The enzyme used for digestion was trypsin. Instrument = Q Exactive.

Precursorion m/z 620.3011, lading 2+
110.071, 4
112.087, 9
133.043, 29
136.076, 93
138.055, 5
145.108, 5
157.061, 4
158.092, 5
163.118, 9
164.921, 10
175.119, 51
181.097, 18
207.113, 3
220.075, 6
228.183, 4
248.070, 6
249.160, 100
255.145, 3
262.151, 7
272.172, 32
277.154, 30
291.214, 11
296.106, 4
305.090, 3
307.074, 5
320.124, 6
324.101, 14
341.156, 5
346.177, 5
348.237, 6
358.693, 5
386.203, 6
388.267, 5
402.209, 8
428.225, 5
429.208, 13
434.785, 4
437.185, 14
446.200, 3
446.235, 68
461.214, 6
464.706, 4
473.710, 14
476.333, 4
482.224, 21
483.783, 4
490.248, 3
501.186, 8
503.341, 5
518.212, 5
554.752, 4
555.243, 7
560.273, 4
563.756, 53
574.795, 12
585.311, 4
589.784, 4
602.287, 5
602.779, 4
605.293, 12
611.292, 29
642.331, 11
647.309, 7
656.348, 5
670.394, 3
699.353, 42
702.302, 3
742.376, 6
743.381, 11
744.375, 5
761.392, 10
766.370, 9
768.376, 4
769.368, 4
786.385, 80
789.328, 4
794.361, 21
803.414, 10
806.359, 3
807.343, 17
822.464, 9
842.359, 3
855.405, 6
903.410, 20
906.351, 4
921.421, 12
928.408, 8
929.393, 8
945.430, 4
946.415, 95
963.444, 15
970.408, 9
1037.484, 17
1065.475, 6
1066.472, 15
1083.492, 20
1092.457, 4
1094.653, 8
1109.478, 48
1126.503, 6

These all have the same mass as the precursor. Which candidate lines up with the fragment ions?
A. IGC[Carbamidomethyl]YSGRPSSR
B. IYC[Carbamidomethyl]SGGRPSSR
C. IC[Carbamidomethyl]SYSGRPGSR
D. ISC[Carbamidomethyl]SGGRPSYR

Option: B; peptide: IYC[Carbamidomethyl]SGGRPSSR.

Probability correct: 99%
Ions assigned:
249.160: a2
946.415: y9-NH3
136.076: imm(Y)
786.385: y8-NH3
446.235: y4
563.756: y10++
175.119: y1
1109.478: y10-NH3
699.353: y7-NH3
277.154: b2
133.043: imm(C(cam))
611.292: precursor-H2O++
794.361: b7
482.224: y9++
1037.484: a10
963.444: y9
473.710: y9-NH3++
437.185: b3
324.101: int YC[Carbamidomethyl]
429.208: y4-NH3
642.331: y6-NH3
803.414: y8
112.087: imm(R-NH3)
766.370: a7
402.209: y8++
555.243: y10-NH3++
262.151: y2
248.070: int C[Carbamidomethyl]S
1065.475: b10
220.075: int C[Carbamidomethyl]S-CO
1126.503: y10
158.092: y1-NH3
428.225: y4-H2O
358.693: y7++
554.752: y10-H2O++
585.311: y5-NH3
296.106: int YC[Carbamidomethyl]-CO
945.430: y9-H2O
305.090: int C[Carbamidomethyl]SG